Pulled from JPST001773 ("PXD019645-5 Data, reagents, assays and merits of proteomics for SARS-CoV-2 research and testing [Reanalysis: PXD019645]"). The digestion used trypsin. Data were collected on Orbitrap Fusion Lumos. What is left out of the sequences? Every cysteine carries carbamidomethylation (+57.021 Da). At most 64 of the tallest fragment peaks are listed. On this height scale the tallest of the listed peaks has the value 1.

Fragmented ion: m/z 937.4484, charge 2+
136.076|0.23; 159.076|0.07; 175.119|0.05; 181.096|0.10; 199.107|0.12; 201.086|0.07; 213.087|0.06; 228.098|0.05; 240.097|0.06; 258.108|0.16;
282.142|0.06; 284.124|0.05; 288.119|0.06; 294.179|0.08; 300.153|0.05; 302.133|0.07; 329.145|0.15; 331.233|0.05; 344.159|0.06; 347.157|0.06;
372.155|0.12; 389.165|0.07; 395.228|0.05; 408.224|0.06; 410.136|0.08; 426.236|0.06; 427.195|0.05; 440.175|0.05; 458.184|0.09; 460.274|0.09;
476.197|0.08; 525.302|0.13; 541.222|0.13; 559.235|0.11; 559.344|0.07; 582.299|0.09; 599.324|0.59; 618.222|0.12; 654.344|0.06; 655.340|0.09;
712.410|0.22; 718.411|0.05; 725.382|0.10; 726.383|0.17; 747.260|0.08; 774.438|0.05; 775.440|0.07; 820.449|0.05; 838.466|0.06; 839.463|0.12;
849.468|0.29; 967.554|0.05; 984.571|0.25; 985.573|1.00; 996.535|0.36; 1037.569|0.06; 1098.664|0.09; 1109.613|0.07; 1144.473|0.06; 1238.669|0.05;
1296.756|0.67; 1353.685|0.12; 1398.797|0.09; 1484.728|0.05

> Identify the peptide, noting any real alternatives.
EPYMDEIFHLPQAQR
Confidence: 99%

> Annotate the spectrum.
mz,ion
136.076,imm. Y
175.119,y1
199.107,a2
372.155,b3-H2O
410.136,internal YMD
582.299,y5-NH3
599.324,y5
618.222,b5-H2O
712.410,y6
747.260,b6-H2O
849.468,y7
996.535,y8
1109.613,y9
1144.473,b9-H2O
1238.669,y10
1353.685,y11
1484.728,y12

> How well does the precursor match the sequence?
The expected m/z is 937.4487, making the error -0.3 ppm.

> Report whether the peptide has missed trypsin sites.
It has none.